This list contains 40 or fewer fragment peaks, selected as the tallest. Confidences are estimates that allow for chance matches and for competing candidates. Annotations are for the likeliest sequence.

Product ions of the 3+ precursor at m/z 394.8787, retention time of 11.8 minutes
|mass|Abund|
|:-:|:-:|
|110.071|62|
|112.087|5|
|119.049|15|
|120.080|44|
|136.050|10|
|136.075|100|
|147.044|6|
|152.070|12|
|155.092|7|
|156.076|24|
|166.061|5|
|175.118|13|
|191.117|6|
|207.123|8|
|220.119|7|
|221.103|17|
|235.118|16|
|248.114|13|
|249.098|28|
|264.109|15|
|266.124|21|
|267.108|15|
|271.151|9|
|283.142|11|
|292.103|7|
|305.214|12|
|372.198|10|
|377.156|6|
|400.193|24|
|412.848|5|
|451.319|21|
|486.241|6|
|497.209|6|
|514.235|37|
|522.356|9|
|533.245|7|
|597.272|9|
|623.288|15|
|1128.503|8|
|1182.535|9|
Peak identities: b4 (514.235), b3 (400.193), y1 (451.319), intact tag (305.214), a3 (372.198), b2 (271.151), b5-CH4SO (597.272), y2 (522.356), b4-NH3 (497.209), a4 (486.241), immonium R-NH3 (112.087)
First choice: RNENM[Oxidation]AK[TMTpro]
Confidence: high
Not ruled out: nothing close
Mods: oxidation on M5 and a TMTpro tag on K7
Molecular formula: C41[13C]7H84N14[15N]2O16S
Monoisotopic mass: 1181.6147 Da
Explained intensity: 22%
Cleavages seen: 5 of 6
Organism: Mus musculus
Order not shown by the fragments: R1-N2

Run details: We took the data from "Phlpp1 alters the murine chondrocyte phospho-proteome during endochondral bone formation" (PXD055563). This one is from Mus musculus. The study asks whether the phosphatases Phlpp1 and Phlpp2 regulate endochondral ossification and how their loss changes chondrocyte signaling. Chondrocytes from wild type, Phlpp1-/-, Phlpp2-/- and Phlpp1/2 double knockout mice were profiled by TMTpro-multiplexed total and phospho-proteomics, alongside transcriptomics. Experimental condition: material: chondrocytes; extract: total protein (unenriched); fraction: 11. The digestion used trypsin. For these measurements the instrument was Orbitrap Fusion Lumos.